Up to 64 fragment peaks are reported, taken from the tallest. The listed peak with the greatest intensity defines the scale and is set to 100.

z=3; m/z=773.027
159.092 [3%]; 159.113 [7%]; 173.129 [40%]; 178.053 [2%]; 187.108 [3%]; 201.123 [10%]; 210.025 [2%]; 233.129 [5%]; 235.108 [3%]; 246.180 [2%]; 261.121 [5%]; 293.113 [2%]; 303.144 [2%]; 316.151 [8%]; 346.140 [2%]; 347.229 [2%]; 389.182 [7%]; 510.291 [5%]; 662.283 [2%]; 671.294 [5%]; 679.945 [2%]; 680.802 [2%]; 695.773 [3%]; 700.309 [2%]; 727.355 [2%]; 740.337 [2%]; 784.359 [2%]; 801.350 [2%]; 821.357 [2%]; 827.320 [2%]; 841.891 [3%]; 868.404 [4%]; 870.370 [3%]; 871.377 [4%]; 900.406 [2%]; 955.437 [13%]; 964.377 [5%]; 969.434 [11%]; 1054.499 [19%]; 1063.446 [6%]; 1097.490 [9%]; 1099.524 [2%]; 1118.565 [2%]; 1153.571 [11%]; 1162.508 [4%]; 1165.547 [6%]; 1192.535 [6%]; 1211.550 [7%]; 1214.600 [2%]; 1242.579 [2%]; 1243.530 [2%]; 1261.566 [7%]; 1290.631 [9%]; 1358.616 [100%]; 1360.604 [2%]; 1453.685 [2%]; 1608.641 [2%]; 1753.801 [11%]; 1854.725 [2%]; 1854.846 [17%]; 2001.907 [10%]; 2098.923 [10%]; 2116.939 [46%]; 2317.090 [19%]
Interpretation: TVDFTADNYHVVSGADDYTVK
How sure: 99%
Mods: none
Chemical formula: C102H149N25O37
Theoretical neutral mass: 2316.0546 Da
Bonds covered: 15 of 20
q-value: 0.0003
Protein's organism: Mus musculus
Measured neutral mass: 2316.059 Da
Residues the ladder does not order: T1-V2, D7-N8, G14-A15, V20-K21
Assigned peaks: 159.11 internal-VS-CO, 173.13 a(2), 187.11 internal-VS, 201.12 b(2), 246.18 y(2), 316.15 b(3), 347.23 y(3), 510.29 y(4), 727.36 y(13)^2+, 740.34 y(6), 841.89 y(15)^2+, 868.40 y(8), 955.44 y(9), 1054.50 y(10), 1153.57 y(11), 1290.63 y(12), 1453.69 y(13), 1753.80 y(16), 1854.85 y(17), 2001.91 y(18), 2098.92 y(19)-H2O, 2116.94 y(19)

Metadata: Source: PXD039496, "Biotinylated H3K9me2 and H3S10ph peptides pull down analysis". This sample is of Mus musculus origin. Sample conditions: strain: EGFP-SSC cell line; material: spermatogonial stem cell lysate; treatment: H3K9me2 peptide bait; time: 48 h differentiation co-culture; extract: biotin-streptavidin peptide pull-down, on-bead digest. Protein cleavage by trypsin. Instrument for these spectra: Orbitrap Fusion Lumos. Fragment m/z values are singly charged equivalents where a charge could be assigned, and as recorded otherwise.